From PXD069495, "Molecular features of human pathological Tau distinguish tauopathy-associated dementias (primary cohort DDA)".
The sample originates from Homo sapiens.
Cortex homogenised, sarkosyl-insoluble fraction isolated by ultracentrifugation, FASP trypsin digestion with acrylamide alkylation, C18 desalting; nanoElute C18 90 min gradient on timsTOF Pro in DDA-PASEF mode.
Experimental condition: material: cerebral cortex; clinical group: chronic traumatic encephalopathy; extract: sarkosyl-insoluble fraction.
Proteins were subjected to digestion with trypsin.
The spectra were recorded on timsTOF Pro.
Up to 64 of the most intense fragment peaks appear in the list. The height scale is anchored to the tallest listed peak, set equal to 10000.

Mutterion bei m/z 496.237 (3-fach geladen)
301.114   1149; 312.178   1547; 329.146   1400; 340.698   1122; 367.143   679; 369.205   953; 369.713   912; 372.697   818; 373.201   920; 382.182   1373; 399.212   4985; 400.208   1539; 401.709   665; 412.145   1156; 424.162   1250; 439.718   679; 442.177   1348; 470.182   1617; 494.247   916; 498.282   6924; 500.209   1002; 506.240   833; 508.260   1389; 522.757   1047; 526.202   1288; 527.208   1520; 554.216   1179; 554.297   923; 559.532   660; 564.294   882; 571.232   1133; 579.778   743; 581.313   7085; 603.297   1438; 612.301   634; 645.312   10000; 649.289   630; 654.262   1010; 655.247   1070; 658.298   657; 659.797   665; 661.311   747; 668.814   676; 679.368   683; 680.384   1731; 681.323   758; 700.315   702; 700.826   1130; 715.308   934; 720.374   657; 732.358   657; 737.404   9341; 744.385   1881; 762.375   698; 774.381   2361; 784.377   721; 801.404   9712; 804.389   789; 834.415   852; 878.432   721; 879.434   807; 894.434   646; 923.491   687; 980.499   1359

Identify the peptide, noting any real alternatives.
AQENGWGVM(ox)VSHR - 0.99

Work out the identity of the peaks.
312.178 y2; 399.212 y3; 498.282 y4; 645.312 y5; 744.385 y6; 372.697 y6++; 801.404 y7; 494.247 y8++; 522.757 y9++; 579.778 y10++; 329.146 b3; 500.209 b5; 382.182 y3-NH3; 581.313 y5-CH4SO; 680.384 y6-CH4SO; 340.698 y6-CH4SO++; 737.404 y7-CH4SO; 784.377 y7-NH3; 923.491 y8-CH4SO; 301.114 internal-ENG

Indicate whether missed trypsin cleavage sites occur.
None.

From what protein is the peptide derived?
Gamma-enolase (ENO2, P09104), residues 360 to 372.